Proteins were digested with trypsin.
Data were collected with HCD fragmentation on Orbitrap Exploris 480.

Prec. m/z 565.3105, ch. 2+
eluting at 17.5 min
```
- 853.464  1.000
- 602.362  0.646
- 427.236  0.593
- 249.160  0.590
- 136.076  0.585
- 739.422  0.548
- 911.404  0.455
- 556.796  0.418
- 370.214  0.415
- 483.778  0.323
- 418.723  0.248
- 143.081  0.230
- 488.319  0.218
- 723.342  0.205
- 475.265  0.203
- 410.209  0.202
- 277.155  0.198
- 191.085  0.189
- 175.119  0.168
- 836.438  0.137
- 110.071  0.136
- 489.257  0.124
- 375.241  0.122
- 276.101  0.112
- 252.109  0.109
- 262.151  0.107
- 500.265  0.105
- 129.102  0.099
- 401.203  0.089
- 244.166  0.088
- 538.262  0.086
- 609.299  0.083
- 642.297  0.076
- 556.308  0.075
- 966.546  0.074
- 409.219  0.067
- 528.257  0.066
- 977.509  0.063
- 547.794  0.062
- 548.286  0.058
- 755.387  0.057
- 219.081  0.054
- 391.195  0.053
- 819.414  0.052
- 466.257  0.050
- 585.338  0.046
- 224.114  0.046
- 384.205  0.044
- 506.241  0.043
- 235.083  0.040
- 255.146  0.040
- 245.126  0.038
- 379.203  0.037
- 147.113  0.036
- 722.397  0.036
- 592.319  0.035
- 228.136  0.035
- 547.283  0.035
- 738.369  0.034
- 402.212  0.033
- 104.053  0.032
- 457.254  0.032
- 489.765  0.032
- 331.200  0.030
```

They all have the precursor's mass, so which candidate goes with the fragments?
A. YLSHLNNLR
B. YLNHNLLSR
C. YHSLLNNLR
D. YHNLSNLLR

B
Match counts for b and y ions: 6 for A, 15 for B, 3 for C and 5 for D.

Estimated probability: 99%
Explained peaks: 110.071 imm H, 136.076 imm Y, 175.119 y1, 224.114 NH-CO internal, 228.136 LN internal, 245.126 y2-NH3, 249.160 a2, 252.109 NH internal, 262.151 y2, 277.155 b2, 370.214 y6^2, 391.195 b3, 418.723 y7-NH3^2, 427.236 y7^2, 475.265 y8-NH3^2, 483.778 y8^2, 488.319 y4, 500.265 a4, 528.257 b4, 556.308 p-H2O^2, 556.796 p-NH3^2, 585.338 y5-NH3, 602.362 y5, 642.297 b5, 722.397 y6-NH3, 739.422 y6, 755.387 b6, 836.438 y7-NH3, 853.464 y7, 966.546 y8
Probably mixed in: SMGMNAEAYR/2 at m/z 565.24, with 219.081 b2, 276.101 b3, 409.219 y3, 538.262 y4, 609.299 y5, 723.342 y6, 911.404 y8